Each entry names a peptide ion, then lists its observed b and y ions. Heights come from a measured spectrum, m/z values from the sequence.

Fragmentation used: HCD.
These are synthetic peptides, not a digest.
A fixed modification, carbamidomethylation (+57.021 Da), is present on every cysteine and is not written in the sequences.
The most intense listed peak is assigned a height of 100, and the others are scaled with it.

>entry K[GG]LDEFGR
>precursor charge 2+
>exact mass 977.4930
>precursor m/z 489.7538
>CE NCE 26
质荷比,相对强度,归属
175.119,3,y1
232.140,10,y2
356.229,17,b2
379.209,13,y3
471.256,6,b3
508.251,17,y4
600.299,5,b4
623.278,100,y5
736.362,31,y6
747.367,4,b5
END

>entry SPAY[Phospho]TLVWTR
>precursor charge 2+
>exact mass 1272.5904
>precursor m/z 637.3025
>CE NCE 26
质荷比,相对强度,归属
175.119,17,y1
185.092,15,b2
256.129,16,b3
276.167,12,y2
462.246,54,y3
499.159,16,b4
545.260,16,y8++
561.314,30,y4
593.786,100,y9++
600.207,8,b5
674.398,15,y5
713.291,16,b6
775.446,33,y6
812.359,17,b7
998.438,6,b8
1018.476,31,y7
1089.513,37,y8
1099.486,2,b9
END

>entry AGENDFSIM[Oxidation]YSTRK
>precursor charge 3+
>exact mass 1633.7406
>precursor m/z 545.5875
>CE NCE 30
质荷比,相对强度,归属
129.066,52,b2
147.113,19,y1
258.108,16,b3
303.214,4,y2
327.682,7,y5++
372.151,5,b4
401.200,30,y6++
404.262,11,y3
457.742,25,y7++
487.178,7,b5
491.294,40,y4
501.258,65,y8++
574.792,73,y9++
632.306,49,y10++
654.357,68,y5
689.327,100,y11++
721.279,4,b7
753.848,34,y12++
782.359,89,y13++
801.392,60,y6
914.476,18,y7
1001.508,33,y8
1148.577,8,y9
1263.604,2,y10
END

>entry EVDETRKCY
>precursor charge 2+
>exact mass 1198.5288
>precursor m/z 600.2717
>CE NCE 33
质荷比,相对强度,归属
342.112,11,y2
428.703,20,y6++
486.216,28,y7++
509.735,24,b8++
535.750,17,y8++
626.308,8,y4
727.356,28,y5
856.398,22,y6
858.432,8,b7
971.425,100,y7
END

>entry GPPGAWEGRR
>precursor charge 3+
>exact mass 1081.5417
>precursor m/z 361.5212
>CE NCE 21
质荷比,相对强度,归属
155.081,7,b2
416.215,5,y7++
464.741,100,y8++
END

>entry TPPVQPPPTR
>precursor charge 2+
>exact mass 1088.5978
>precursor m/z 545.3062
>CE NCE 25
质荷比,相对强度,归属
175.119,2,y1
199.108,34,b2
296.160,5,b3
348.195,2,y6++
373.219,2,y3
395.229,10,b4
446.256,39,y8++
470.272,4,y4
494.782,73,y9++
523.287,49,b5
567.325,100,y5
620.340,2,b6
695.383,20,y6
794.452,7,y7
891.505,89,y8
END

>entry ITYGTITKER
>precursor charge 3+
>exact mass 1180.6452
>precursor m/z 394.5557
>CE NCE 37
质荷比,相对强度,归属
175.119,49,y1
215.139,14,b2
267.156,3,y4++
304.162,13,y2
323.698,6,y5++
374.222,5,y6++
402.732,10,y7++
432.257,27,y3
484.264,3,y8++
533.304,100,y4
646.388,38,y5
747.436,19,y6
804.457,90,y7
967.521,5,y8
END

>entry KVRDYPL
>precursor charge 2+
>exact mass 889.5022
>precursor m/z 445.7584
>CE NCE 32
质荷比,相对强度,归属
229.155,100,y2
250.153,5,b4++
331.685,13,b5++
380.211,31,b6++
384.272,5,b3
392.218,7,y3
499.299,47,b4
662.362,86,b5
663.346,48,y5
762.414,48,y6
END

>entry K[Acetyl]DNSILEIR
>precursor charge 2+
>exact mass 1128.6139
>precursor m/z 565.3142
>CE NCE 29
质荷比,相对强度,归属
175.119,23,y1
286.140,52,b2
288.203,49,y2
400.183,22,b3
417.246,41,y3
487.215,20,b4
530.330,73,y4
600.299,5,b5
643.414,36,y5
713.383,1,b6
730.446,45,y6
842.425,2,b7
844.489,100,y7
959.516,68,y8
END

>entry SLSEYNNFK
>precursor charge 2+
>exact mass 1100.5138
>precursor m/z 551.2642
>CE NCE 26
质荷比,相对强度,归属
147.113,2,y1
201.123,33,b2
288.155,5,b3
294.181,2,y2
408.224,3,y3
451.206,6,y7++
507.748,2,y8++
522.267,7,y4
685.330,25,y5
814.373,13,y6
901.405,100,y7
END

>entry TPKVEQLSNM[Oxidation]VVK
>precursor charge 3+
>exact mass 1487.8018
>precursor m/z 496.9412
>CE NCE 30
质荷比,相对强度,归属
147.113,25,y1
199.108,4,b2
246.181,12,y2
278.160,1,b5++
327.203,4,b3
342.190,19,b6++
345.250,6,y3
347.184,6,y6++
398.732,4,b7++
403.726,4,y7++
426.271,6,b4
442.248,4,b8++
492.285,7,y4
499.269,1,b9++
532.276,1,y9++
555.314,16,b5
572.787,7,b10++
606.328,31,y5
645.858,4,y11++
683.372,63,b6
693.360,100,y6
796.456,8,b7
806.444,27,y7
1162.614,2,y10
END